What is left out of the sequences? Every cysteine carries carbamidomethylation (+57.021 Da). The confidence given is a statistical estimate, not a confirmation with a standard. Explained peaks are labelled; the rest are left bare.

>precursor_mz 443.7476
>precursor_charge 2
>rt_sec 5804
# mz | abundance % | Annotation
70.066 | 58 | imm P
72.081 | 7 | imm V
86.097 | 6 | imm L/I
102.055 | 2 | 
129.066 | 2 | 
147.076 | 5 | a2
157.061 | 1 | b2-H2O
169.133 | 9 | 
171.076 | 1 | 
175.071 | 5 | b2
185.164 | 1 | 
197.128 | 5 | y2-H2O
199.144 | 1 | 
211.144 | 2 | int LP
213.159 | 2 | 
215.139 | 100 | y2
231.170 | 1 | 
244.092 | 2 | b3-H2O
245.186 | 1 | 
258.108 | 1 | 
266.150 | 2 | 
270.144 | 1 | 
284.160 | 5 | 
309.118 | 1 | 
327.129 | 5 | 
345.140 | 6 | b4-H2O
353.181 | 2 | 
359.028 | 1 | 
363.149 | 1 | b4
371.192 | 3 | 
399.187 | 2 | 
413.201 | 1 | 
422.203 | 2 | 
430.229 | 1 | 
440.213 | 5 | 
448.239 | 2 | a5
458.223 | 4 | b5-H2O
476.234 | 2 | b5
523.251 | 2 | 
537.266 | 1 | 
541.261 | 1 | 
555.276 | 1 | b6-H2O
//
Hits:
- SSSTLPVPV | 98%
Mods: none; Molecular formula: C39H67N9O14; Precursor mass error: -0.1 ppm; Bond coverage: 4 of 8; Protein match: C-X-C motif chemokine 13 (CXCL13, O43927); Species: Homo sapiens; Measured neutral mass: 885.481 Da; Peptide ends: one end was not made by the enzyme

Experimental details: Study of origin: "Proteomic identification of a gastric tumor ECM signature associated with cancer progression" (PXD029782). The sample originates from Homo sapiens. Recorded for this sample: material: normal distant gastric mucosa ECM (decellularized); clinical group: gastric adenocarcinoma patient. Digestion protease: trypsin. MS/MS on Q Exactive, fragmentation by HCD.